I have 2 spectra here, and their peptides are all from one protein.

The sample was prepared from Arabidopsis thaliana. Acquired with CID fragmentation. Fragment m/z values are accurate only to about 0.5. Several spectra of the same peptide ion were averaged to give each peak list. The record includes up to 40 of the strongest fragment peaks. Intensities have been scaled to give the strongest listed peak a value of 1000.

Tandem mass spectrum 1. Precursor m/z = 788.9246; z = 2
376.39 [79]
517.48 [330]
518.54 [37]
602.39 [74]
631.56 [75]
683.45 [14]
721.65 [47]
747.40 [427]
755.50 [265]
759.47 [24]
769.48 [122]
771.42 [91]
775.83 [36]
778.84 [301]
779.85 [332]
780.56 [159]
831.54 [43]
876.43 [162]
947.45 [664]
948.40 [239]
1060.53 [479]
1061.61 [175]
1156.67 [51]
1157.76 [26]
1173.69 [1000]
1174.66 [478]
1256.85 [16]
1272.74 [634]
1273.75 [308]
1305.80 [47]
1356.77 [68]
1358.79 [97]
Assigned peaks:
a1: 376.39
b2: 517.48
b2 iso1: 518.54
a3: 602.39
b4-H2O: 683.45
y7: 747.40
precursor-H2O^2+: 779.85
y8: 876.43
y9: 947.45
y9 iso1: 948.40
y10: 1060.53
y10 iso1: 1061.61
y11-NH3: 1156.67
y11-NH3 iso1: 1157.76
y11: 1173.69
y11 iso1: 1174.66
b10: 1305.80
Leading candidate: (itraq8)-VLIAEGNC(cam)GSPR
Conf.: confident, 99%

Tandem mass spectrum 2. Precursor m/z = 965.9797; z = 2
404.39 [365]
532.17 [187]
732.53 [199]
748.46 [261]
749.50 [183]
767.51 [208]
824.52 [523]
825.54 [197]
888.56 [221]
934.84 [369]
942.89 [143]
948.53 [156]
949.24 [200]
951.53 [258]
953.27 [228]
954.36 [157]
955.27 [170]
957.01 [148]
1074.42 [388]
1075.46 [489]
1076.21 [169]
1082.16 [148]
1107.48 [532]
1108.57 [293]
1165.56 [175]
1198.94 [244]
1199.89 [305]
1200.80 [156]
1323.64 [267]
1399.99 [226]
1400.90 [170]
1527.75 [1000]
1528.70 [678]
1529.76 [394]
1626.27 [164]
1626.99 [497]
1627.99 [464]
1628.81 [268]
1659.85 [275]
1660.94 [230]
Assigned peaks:
b1: 404.39
y4: 532.17
y6: 732.53
b5: 824.52
b5 iso1: 825.54
precursor-H2O^2+: 957.01
y9: 1107.48
y9 iso1: 1108.57
y11: 1323.64
y13: 1527.75
y13 iso1: 1528.70
b12: 1659.85
b12 iso1: 1660.94
Leading candidate: (itraq8)-VGFTDEFVAEMEPR
Conf.: confident, 99%

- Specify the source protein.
  Glucose-6-phosphate isomerase 1, chloroplastic (PGI1, Q8H103).

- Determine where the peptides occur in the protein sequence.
  VGFTDEFVAEMEPR (97-110), VLIAEGNCGSPR (586-597).

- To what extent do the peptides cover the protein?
  Coverage 4% (26/613 residues).